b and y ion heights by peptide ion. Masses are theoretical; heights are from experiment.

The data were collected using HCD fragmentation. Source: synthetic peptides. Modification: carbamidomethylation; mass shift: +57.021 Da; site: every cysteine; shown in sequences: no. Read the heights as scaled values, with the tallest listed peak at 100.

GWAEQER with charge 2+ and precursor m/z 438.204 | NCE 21
mz=632.300 int=100 "y5"
mz=244.108 int=53 "b2"
mz=561.263 int=23 "y4"
mz=432.220 int=10 "y3"
mz=315.145 int=6 "b3"
mz=175.119 int=3 "y1"
mz=304.162 int=3 "y2"
mz=409.693 int=3 "y6²⁺"
mz=316.654 int=2 "y5²⁺"
mz=444.188 int=1 "b4"

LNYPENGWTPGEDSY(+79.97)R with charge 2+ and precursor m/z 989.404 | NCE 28
mz=903.324 int=100 "y7"
mz=794.309 int=47 "y13²⁺"
mz=875.841 int=33 "y14²⁺"
mz=1004.372 int=32 "y8"
mz=228.134 int=27 "b2"
mz=1587.611 int=23 "y13"
mz=1247.473 int=15 "y10"
mz=505.181 int=11 "y3"
mz=806.272 int=10 "y6"
mz=391.198 int=9 "b3"
mz=1190.451 int=9 "y9"
mz=1361.516 int=9 "y11"
mz=620.208 int=5 "y4"
mz=1075.484 int=5 "b9"
mz=974.437 int=4 "b8"
mz=175.119 int=3 "y1"

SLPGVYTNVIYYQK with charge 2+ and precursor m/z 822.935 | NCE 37
mz=601.298 int=100 "y4"
mz=438.235 int=80 "y3"
mz=714.382 int=51 "y5"
mz=275.171 int=40 "y2"
mz=1028.541 int=29 "y8"
mz=1191.604 int=26 "y9"
mz=147.113 int=23 "y1"
mz=201.123 int=17 "b2"
mz=927.493 int=16 "y7"
mz=813.451 int=14 "y6"
mz=1347.694 int=10 "y11"
mz=355.198 int=9 "b4"
mz=1290.673 int=5 "y10"
mz=722.877 int=4 "y12²⁺"
mz=1444.747 int=4 "y12"
mz=454.266 int=2 "b5"

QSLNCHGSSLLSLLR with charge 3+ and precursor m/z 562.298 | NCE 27
mz=488.319 int=100 "y4"
mz=601.403 int=78 "y5"
mz=735.398 int=39 "y13²⁺"
mz=678.856 int=31 "y12²⁺"
mz=778.914 int=30 "y14²⁺"
mz=945.573 int=20 "y9"
mz=401.287 int=16 "y3"
mz=621.835 int=14 "y11²⁺"
mz=714.487 int=13 "y6"
mz=801.519 int=12 "y7"
mz=288.203 int=11 "y2"
mz=541.819 int=11 "y10²⁺"
mz=175.119 int=9 "y1"
mz=301.205 int=7 "y5²⁺"
mz=888.551 int=7 "y8"
mz=216.098 int=6 "b2"
mz=244.663 int=2 "y4²⁺"
mz=1082.632 int=2 "y10"
mz=370.661 int=1 "b6²⁺"
mz=399.172 int=1 "b7²⁺"
mz=486.204 int=1 "b9²⁺"
mz=542.746 int=1 "b10²⁺"

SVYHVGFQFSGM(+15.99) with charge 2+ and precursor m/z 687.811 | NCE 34
mz=166.053 int=100 "y1"
mz=223.075 int=85 "y2"
mz=487.230 int=48 "b4"
mz=586.298 int=38 "b5"
mz=310.107 int=33 "y3"
mz=918.447 int=24 "b8"
mz=643.320 int=16 "b6"
mz=790.388 int=15 "b7"
mz=187.108 int=8 "b2"
mz=457.175 int=8 "y4"
mz=1065.515 int=8 "b9"
mz=1209.569 int=3 "b11"
mz=350.171 int=2 "b3"
mz=585.234 int=2 "y5"
mz=605.288 int=2 "b11²⁺"
mz=1152.547 int=2 "b10"
mz=459.727 int=1 "b8²⁺"
mz=1188.514 int=1 "y10"

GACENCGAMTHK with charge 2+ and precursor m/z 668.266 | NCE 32
mz=918.392 int=100 "y8"
mz=604.236 int=84 "y10²⁺"
mz=644.318 int=81 "y6"
mz=289.096 int=77 "b3"
mz=1047.435 int=71 "y9"
mz=804.349 int=67 "y7"
mz=284.172 int=59 "y2"
mz=385.219 int=48 "y3"
mz=516.260 int=36 "y4"
mz=147.113 int=23 "y1"
mz=1207.465 int=20 "y10"
mz=587.297 int=17 "y5"
mz=129.066 int=14 "b2"
mz=532.182 int=12 "b5"
mz=418.139 int=11 "b4"
mz=639.755 int=10 "y11²⁺"
mz=692.213 int=8 "b6"
mz=1189.418 int=8 "b11"
mz=459.700 int=6 "y8²⁺"
mz=524.221 int=4 "y9²⁺"
mz=820.271 int=4 "b8"
mz=402.678 int=3 "y7²⁺"
mz=951.312 int=2 "b9"
mz=1052.359 int=2 "b10"